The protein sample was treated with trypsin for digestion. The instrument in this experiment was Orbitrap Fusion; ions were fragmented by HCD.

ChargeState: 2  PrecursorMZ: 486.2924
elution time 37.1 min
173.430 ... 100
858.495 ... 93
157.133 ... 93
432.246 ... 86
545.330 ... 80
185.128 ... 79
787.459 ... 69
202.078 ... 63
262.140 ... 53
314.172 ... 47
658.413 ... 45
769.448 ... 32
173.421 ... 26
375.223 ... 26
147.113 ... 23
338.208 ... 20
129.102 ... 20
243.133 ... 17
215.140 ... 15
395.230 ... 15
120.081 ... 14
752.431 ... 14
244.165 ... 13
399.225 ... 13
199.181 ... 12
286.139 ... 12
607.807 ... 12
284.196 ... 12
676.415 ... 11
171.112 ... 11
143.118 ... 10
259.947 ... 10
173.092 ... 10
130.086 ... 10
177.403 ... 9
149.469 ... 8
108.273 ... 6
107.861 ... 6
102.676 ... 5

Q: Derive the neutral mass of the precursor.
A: Computed: 970.570 Da. Method: (m/z − 1.00728) × 2.

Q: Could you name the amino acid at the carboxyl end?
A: K = lysine.

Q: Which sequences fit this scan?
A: IAELLGLDK (0.99)

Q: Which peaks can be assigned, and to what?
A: 129.102 [y1-H2O] | 130.086 [y1-NH3] | 143.118 [LG-CO internal] | 147.113 [y1] | 157.133 [a2] | 171.112 [LG internal] | 185.128 [b2] | 215.140 [EL-CO internal] | 243.133 [EL internal] | 262.140 [y2] | 284.196 [LLG internal] | 286.139 [GLD internal] | 314.172 [b3] | 375.223 [y3] | 399.225 [LGLD internal] | 432.246 [y4] | 545.330 [y5] | 658.413 [y6] | 769.448 [y7-H2O] | 787.459 [y7] | 858.495 [y8]

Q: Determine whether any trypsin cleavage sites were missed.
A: The peptide contains none.

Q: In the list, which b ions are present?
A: b2 and b3.